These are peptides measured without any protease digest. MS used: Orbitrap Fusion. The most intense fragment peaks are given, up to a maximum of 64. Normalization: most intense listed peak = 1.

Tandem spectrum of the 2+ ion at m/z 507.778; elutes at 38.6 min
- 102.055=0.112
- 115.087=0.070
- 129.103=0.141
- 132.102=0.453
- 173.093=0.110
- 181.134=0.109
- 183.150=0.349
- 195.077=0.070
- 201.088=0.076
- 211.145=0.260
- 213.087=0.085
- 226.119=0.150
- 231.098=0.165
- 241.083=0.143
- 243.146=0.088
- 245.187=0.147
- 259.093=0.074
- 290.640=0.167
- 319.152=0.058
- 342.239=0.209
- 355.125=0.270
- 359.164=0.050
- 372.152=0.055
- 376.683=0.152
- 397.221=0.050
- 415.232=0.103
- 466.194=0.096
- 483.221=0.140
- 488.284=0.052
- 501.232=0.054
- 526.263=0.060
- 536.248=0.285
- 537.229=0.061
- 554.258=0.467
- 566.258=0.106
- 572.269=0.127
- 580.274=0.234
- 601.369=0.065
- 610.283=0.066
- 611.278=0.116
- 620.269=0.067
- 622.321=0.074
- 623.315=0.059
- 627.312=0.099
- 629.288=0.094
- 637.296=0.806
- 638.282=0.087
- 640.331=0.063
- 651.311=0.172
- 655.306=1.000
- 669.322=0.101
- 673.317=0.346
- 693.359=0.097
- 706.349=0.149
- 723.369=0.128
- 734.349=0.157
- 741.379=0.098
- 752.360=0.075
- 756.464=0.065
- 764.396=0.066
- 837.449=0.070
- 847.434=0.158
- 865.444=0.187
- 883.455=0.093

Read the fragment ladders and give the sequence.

A precursor at m/z 507.778 with charge 2+ means a neutral mass of 1013.541 Da.

y ions read from the C-terminal end; the starting point is water plus a proton (19.018):
y1 132.102: +113.084 = L/I
y2 245.187: +113.085 = L/I
y3 342.239: +97.052 = P
y ion 756.464: +414.225 = a gap of unknown composition
Subtracting the last y ion from MH+: 258.08 = a gap consistent with E + E

Reading from the N-terminal end, the b series starts at a proton (1.007):
b2 259.093: +258.086 = a gap consistent with E + E
b4 501.232: +242.139 = a gap that may be E + L/I, or K + N (this step gives no order)
b5 572.269: +71.037 = A
b6 673.317: +101.048 = T
b8 883.455: +210.138 = a gap that may be L/I + P (this step gives no order)
Remaining mass between the last b ion and MH+ - H2O: 113.08 = L/I

So far the sequence reads [258.086 Da][242.139 Da]ATPLL, with masses in place of the unread parts. L is written for L/I.

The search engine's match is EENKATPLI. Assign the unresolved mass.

- EE: calculated 258.085, observed 258.086
- NK: calculated 242.138, observed 242.139
The whole peptide comes to 1013.539 Da, against 1013.541 measured.

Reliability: firm
Peaks accounted for:
a1	102.055
y1	132.102
internal-AT	173.093
internal-PL-CO	183.150
internal-PL	211.145
a2	231.098
b2-H2O	241.083
internal-NK	243.146
y2	245.187
b2	259.093
y3	342.239
b3-H2O	355.125
b7-H2O(2+)	376.683
internal-NKAT	415.232
b4-H2O	483.221
b4	501.232
b5-H2O	554.258
b5	572.269
b6-H2O	655.306
b6	673.317
b7-H2O	752.360
y7	756.464
b8-H2O	865.444
b8	883.455